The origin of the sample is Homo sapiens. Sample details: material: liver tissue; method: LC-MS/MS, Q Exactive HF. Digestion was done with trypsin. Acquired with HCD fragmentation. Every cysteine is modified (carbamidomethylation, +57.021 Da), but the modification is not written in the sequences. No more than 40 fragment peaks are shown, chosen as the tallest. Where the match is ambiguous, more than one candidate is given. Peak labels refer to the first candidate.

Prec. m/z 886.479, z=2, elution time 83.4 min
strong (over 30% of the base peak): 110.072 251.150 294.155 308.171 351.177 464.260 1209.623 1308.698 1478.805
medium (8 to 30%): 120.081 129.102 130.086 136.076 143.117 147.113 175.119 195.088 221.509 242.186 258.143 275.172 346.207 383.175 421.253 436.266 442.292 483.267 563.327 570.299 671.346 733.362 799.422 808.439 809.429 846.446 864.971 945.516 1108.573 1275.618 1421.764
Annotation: 147.113 [y1 +K]; 275.172 [y2 +Q]; 346.207 [y3 +A]; 483.267 [y4 +H]; 570.299 [y5 +S]; 733.362 [y6 +Y]; 846.446 [y7 +I]; 945.516 [y8 +V]; 1108.573 [y9 +Y]; 1209.623 [y10 +T]; 1308.698 [y11 +V]; 1421.764 [y12 +L]; 1478.805 [y13 +G]; 808.439 [y14(2+) +H]; 294.155 [b2 +(+43.01)-LH]; 351.177 [b3 +G]; 464.260 [b4 +L]; 563.327 [b5 +V]; 130.086 [y1-17]; 258.143 [y2-17]; 799.422 [y14-18(2+)]; 809.429 [b7-18]; 129.102 [a1]; 436.266 [a4]; 195.088 [internal HG]; 308.171 [internal HGL]; 110.072 [imm. H]; 136.076 [imm. Y]
Candidates, best first: {"(+43.01)-LHGLVTYVIYSHAQK": "99%"}
Modifications: carbamylation on the N-terminus; Molecular formula: C82H126N22O22; Theoretical neutral mass: 1770.9417 Da; Intensity explained: 80%; Bond coverage: 14 of 14; Source protein: Glycine N-acyltransferase (GLYAT, Q6IB77); Order taken from the database: none